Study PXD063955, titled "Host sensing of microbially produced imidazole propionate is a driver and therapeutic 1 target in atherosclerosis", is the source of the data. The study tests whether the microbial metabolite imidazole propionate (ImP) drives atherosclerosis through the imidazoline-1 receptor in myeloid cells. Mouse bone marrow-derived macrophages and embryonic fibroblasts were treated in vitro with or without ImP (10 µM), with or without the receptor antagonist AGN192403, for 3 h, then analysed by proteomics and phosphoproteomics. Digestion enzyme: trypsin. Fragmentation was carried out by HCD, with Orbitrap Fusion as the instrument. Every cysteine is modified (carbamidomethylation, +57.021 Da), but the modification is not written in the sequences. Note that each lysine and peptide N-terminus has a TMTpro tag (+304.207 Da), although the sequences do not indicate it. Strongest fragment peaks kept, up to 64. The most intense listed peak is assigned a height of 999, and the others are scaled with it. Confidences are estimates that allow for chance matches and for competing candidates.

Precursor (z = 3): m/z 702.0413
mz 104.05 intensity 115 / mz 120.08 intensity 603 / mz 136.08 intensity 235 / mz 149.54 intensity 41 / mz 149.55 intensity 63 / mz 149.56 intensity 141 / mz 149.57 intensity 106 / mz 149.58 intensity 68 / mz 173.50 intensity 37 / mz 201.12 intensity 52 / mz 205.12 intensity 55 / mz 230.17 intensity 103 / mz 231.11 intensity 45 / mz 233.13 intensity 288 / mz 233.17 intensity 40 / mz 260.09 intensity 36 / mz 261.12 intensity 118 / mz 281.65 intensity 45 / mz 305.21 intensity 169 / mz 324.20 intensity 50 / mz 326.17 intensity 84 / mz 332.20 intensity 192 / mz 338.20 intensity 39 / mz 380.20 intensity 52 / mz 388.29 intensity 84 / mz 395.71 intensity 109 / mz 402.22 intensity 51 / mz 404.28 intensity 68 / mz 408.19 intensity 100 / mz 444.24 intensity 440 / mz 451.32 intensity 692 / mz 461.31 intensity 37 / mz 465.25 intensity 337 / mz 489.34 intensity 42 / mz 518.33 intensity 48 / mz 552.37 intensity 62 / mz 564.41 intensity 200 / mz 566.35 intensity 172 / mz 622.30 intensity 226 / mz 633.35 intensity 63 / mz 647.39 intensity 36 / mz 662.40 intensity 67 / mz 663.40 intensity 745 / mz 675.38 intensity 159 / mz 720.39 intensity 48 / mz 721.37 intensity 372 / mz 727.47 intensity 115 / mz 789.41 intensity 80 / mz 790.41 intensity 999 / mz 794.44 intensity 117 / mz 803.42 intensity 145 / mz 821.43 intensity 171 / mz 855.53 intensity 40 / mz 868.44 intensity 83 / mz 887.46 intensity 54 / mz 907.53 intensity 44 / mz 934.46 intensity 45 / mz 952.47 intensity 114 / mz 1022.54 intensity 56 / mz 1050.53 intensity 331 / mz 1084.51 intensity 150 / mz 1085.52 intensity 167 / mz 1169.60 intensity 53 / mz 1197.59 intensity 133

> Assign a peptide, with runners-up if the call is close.
CPLDPYFIMPDK, firm, 99%

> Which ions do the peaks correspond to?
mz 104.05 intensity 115 imm. M / mz 120.08 intensity 603 imm. F / mz 136.08 intensity 235 imm. Y / mz 149.54 intensity 41 unassigned / mz 149.55 intensity 63 unassigned / mz 149.56 intensity 141 unassigned / mz 149.57 intensity 106 unassigned / mz 149.58 intensity 68 unassigned / mz 173.50 intensity 37 unassigned / mz 201.12 intensity 52 unassigned / mz 205.12 intensity 55 unassigned / mz 230.17 intensity 103 unassigned / mz 231.11 intensity 45 unassigned / mz 233.13 intensity 288 int(PY-CO) / mz 233.17 intensity 40 unassigned / mz 260.09 intensity 36 unassigned / mz 261.12 intensity 118 int(PY) / mz 281.65 intensity 45 unassigned / mz 305.21 intensity 169 cleaved tag / mz 324.20 intensity 50 unassigned / mz 326.17 intensity 84 int(PLD) / mz 332.20 intensity 192 y3++ / mz 338.20 intensity 39 unassigned / mz 380.20 intensity 52 unassigned / mz 388.29 intensity 84 unassigned / mz 395.71 intensity 109 unassigned / mz 402.22 intensity 51 unassigned / mz 404.28 intensity 68 unassigned / mz 408.19 intensity 100 int(PYF) / mz 444.24 intensity 440 unassigned / mz 451.32 intensity 692 y1 / mz 461.31 intensity 37 unassigned / mz 465.25 intensity 337 b1 / mz 489.34 intensity 42 unassigned / mz 518.33 intensity 48 unassigned / mz 552.37 intensity 62 unassigned / mz 564.41 intensity 200 unassigned / mz 566.35 intensity 172 y2 / mz 622.30 intensity 226 unassigned / mz 633.35 intensity 63 unassigned / mz 647.39 intensity 36 a3 / mz 662.40 intensity 67 unassigned / mz 663.40 intensity 745 y3 / mz 675.38 intensity 159 b3 / mz 720.39 intensity 48 unassigned / mz 721.37 intensity 372 unassigned / mz 727.47 intensity 115 unassigned / mz 789.41 intensity 80 unassigned / mz 790.41 intensity 999 b4 / mz 794.44 intensity 117 y4 / mz 803.42 intensity 145 unassigned / mz 821.43 intensity 171 unassigned / mz 855.53 intensity 40 unassigned / mz 868.44 intensity 83 unassigned / mz 887.46 intensity 54 b5 / mz 907.53 intensity 44 y5 / mz 934.46 intensity 45 unassigned / mz 952.47 intensity 114 unassigned / mz 1022.54 intensity 56 a6 / mz 1050.53 intensity 331 b6 / mz 1084.51 intensity 150 unassigned / mz 1085.52 intensity 167 unassigned / mz 1169.60 intensity 53 a7 / mz 1197.59 intensity 133 b7

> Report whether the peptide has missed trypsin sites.
Zero.

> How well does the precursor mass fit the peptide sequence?
Expected m/z 702.0416; deviation -0.4 ppm.